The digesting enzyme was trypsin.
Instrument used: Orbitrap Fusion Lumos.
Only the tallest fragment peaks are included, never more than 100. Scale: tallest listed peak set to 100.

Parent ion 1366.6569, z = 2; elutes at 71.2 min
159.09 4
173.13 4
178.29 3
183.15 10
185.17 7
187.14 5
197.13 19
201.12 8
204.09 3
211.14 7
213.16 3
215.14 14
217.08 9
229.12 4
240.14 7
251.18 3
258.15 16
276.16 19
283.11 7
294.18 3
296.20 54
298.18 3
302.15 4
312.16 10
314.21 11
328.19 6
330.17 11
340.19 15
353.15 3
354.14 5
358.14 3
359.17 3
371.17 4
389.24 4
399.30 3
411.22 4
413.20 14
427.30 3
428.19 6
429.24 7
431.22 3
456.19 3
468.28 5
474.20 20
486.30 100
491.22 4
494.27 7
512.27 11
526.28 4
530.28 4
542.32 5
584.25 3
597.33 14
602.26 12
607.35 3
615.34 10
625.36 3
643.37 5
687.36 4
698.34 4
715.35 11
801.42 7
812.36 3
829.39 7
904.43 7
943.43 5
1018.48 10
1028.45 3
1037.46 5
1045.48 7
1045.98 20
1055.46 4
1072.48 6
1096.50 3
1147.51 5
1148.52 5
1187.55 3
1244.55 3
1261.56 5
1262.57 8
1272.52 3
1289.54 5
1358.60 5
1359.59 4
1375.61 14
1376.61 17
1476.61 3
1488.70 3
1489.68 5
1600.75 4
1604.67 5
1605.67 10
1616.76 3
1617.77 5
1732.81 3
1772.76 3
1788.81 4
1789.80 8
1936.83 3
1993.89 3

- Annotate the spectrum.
  276.16: y2 +EK, 389.24: y3 +I, 486.30: y4 +P, 615.34: y5 +E, 801.42: y6 +W, 904.43: y7 +C, 1018.48: y8 +N, 1147.51: y9 +E, 1261.56: y10 +N, 1375.61: y11 +N, 1488.70: y12 +I, 1616.76: y13 +Q, 1788.81: y15 +GD, 1045.48: y18++ +PGF, 215.14: b2 +LT, 314.21: b3 +V, 427.30: b4 +I, 542.32: b5 +D, 643.37: b6 +T, 258.15: y2-H2O, 468.28: y4-H2O, 597.33: y5-H2O, 197.13: b2-H2O, 296.20: b3-H2O, 625.36: b6-H2O, 187.14: a2, 399.30: a4, 173.13: int. TV-CO, 183.15: int. PI-CO, 185.17: int. VI-CO, 201.12: int. TV, 211.14: int. PI, 213.16: int. VI, 217.08: int. DT, 229.12: int. ID, 302.15: int. PGF, 312.16: int. IDT-H2O, 328.19: int. VID, 330.17: int. IDT, 340.19: int. EPI, 358.14: int. NNE, 359.17: int. PGFG, 429.24: int. TVID, 474.20: int. PGFGD, 602.26: int. PGFGDQ, 159.09: immonium W, 1148.52: y9 isotope, 1262.57: y10 isotope, 1376.61: y11 isotope, 1617.77: y13 isotope

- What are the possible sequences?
  LTVIDTPGFGDQINNENCWEPIEK (99%)

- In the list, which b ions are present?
  b2, b3, b4, b5 and b6.

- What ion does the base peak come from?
  What appears at m/z 486.30 is y4, namely the last 4 residues (PIEK), charge 1+.

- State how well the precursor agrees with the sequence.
  From the calculated m/z, 1366.6472, an error of +7.1 ppm follows.